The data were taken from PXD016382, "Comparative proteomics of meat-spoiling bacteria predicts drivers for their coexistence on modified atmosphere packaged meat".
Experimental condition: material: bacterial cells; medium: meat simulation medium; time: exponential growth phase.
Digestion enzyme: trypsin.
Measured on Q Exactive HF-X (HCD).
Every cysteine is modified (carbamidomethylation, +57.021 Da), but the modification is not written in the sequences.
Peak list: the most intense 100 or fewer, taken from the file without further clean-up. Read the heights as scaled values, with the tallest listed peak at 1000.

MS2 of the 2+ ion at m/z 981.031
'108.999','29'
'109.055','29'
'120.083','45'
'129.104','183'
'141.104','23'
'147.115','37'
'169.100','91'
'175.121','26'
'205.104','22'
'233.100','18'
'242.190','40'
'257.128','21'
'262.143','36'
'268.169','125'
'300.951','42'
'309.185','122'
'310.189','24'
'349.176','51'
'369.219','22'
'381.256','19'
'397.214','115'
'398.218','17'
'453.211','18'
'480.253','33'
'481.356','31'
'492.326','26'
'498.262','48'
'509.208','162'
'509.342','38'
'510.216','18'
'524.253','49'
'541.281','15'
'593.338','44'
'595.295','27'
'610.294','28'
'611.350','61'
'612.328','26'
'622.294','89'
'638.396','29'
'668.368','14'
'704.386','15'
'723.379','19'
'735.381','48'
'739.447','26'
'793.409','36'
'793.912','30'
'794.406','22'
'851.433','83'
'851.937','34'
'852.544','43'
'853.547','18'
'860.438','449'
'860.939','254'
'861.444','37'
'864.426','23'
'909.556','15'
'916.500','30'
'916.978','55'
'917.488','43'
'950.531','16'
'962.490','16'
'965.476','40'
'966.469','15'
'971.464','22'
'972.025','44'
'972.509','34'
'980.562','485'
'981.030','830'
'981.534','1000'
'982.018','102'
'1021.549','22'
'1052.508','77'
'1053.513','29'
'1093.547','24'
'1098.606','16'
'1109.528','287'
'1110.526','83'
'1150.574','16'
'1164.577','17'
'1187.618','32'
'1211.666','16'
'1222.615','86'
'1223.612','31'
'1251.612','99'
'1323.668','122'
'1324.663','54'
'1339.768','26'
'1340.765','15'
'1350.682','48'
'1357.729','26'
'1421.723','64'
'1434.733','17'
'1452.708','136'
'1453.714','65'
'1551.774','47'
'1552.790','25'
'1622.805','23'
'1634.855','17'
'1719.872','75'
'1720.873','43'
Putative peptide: KLPAVETLGSTEIICSDK
Probability: 99%
Could also be: none
Chemical formula: C84H145N21O30S; Backbone bonds with an ion: 17 of 17; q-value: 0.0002; Source protein: P-type Ca(2+) transporter (RAK27_10050, A0AAW9K9P9); Taxon: Carnobacterium maltaromaticum; Precursor neutral mass: 1960.047 Da; Residues whose order the peaks leave open: none
Peak annotations: {"129.104": "y1-H2O", "141.104": "PA-CO internal", "147.115": "y1", "169.100": "PA internal", "242.190": "b2", "262.143": "y2", "268.169": "PAV internal", "349.176": "y3", "381.256": "LPAV internal", "397.214": "PAVE internal", "398.218": "PAVE internal+i", "492.326": "b5-NH3", "498.262": "PAVET internal", "509.208": "y4", "510.216": "y4+i", "611.350": "PAVETL internal", "622.294": "y5", "638.396": "b6", "735.381": "y6", "739.447": "b7", "851.433": "y16-H2O²⁺", "851.937": "y16-H2O²⁺+i", "860.438": "y16²⁺", "860.939": "y16²⁺+i", "861.444": "y16²⁺+2i", "864.426": "y7", "909.556": "b9", "916.978": "y17²⁺", "965.476": "y8", "972.025": "parent-H2O²⁺", "972.509": "parent-NH3²⁺", "981.030": "parent²⁺", "981.534": "parent²⁺+i", "1052.508": "y9", "1053.513": "y9+i", "1109.528": "y10", "1110.526": "y10+i", "1222.615": "y11", "1223.612": "y11+i", "1323.668": "y12", "1324.663": "y12+i", "1339.768": "b13", "1340.765": "b13+i", "1452.708": "y13", "1453.714": "y13+i", "1551.774": "y14", "1552.790": "y14+i", "1622.805": "y15", "1719.872": "y16", "1720.873": "y16+i"}